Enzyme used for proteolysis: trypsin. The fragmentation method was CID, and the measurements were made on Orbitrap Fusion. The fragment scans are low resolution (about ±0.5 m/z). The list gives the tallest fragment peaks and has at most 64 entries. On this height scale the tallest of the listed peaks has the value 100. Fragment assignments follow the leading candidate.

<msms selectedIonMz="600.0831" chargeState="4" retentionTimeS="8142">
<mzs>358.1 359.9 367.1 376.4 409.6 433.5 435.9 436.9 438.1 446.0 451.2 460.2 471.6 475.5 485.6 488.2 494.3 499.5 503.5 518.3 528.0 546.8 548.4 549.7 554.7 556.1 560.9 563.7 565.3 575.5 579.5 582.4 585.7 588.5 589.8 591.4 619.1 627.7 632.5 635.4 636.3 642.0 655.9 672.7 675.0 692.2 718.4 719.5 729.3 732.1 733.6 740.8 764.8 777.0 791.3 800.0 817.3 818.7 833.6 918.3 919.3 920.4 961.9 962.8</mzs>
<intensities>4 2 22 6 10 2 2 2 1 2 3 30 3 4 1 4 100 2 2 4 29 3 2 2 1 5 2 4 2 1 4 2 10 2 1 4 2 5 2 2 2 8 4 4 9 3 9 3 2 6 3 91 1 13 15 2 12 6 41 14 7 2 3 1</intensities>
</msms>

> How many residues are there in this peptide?
Peptide length = 17 residues.

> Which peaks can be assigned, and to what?
376.4: y1+ | 475.5: y2+ | 367.1: y4++ | 740.8: y11++ | 494.3: y11+++ | 791.3: y12++ | 718.4: b4+ | 817.3: b5+ | 918.3: b6+ | 528.0: y7++ or y12+++ | 719.5: b4+ M+1 | 919.3: b6+ M+1

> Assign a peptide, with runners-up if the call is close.
[+229.1629]-LPYDVTPEQALAHEEVK[+229.1629]
Match confidence: 0.99

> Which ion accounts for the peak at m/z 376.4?
That's y1+ at m/z 376.4, in other words the last residue (K), charge 1+.

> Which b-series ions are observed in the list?
b4, b5 and b6.

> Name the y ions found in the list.
y1, y2, y4, y11 and y12.

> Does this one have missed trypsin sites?
Count: 0.